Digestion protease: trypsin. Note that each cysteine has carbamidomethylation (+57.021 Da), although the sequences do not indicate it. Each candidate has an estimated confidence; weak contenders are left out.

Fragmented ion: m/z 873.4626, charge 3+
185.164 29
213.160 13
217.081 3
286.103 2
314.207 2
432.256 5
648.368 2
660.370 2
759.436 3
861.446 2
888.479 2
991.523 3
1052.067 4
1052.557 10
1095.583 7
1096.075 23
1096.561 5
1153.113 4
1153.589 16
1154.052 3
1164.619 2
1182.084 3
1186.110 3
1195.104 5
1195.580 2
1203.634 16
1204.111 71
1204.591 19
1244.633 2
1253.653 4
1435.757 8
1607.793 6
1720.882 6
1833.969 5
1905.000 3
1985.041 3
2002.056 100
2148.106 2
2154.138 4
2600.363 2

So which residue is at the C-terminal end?
Arginine [R].

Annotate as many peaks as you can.
432.256	y(4)
660.370	y(6)
759.436	y(7)
888.479	y(8)
1164.619	y(10)
1435.757	y(12)
1607.793	y(14)
1720.882	y(15)
1833.969	y(16)
1905.000	y(17)
2002.056	y(18)
1052.067	y(19)(2+)
1095.583	y(20)(2+)
213.160	b(2)
314.207	b(3)
1985.041	y(18)-NH3
1195.104	y(22)-NH3(2+)
1244.633	y(23)-NH3(2+)
185.164	a(2)
217.081	int(TD)

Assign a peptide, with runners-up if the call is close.
* LVTDSTPAILGDRDLYEVVEASVR, probability 99%

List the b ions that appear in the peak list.
b2 and b3.

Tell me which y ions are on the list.
y4, y6, y7, y8, y10, y12, y14, y15, y16, y17, y18, y19 and y20.

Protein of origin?
Thiamine phosphate synthase/TenI domain-containing protein (SMACR_02265, A0A8S8ZJF8), residues 12 to 35.